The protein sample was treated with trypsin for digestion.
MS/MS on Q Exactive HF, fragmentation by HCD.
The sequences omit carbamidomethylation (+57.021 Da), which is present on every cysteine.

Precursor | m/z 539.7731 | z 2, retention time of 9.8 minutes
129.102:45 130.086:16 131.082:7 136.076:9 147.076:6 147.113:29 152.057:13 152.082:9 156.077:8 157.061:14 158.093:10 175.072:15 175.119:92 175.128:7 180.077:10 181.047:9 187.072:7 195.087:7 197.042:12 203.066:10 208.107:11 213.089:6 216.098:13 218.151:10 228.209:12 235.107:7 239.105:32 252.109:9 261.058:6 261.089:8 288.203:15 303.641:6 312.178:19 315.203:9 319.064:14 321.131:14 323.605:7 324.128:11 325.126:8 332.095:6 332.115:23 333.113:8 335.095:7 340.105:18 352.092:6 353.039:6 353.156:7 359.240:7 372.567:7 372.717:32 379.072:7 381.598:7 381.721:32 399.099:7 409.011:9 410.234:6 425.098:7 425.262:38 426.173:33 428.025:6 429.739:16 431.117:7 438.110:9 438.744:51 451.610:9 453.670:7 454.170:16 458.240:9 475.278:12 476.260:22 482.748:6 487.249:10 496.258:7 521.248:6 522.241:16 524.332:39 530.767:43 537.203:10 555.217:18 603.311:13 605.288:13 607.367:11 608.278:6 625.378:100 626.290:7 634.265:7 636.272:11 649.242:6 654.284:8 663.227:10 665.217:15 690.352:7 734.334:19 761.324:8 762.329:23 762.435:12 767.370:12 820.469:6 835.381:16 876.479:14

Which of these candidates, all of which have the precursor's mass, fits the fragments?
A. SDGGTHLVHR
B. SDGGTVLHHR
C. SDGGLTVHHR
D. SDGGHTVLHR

Candidate D.

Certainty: near certain
Identified fragments: y5 = 625.378, y1 = 175.119, y8²⁺ = 438.744, prec-H2O²⁺ = 530.767, y4 = 524.332, y3 = 425.262, a5 = 426.173, y6-H2O²⁺ = 372.717, y6²⁺ = 381.721, y2 = 312.178, b6 = 555.217, y8-H2O²⁺ = 429.739, b5 = 454.170, a2 = 175.072, y8 = 876.479, y6 = 762.435, b8 = 767.370, b7-H2O = 636.272, y5-H2O = 607.367, y1-NH3 = 158.093, b2 = 203.066, b6-H2O = 537.203, y9-H2O²⁺ = 487.249, internal GGH = 252.109, b7 = 654.284, internal GH = 195.087, y9²⁺ = 496.258, a7 = 626.290, internal GGHT = 353.156, y7²⁺ = 410.234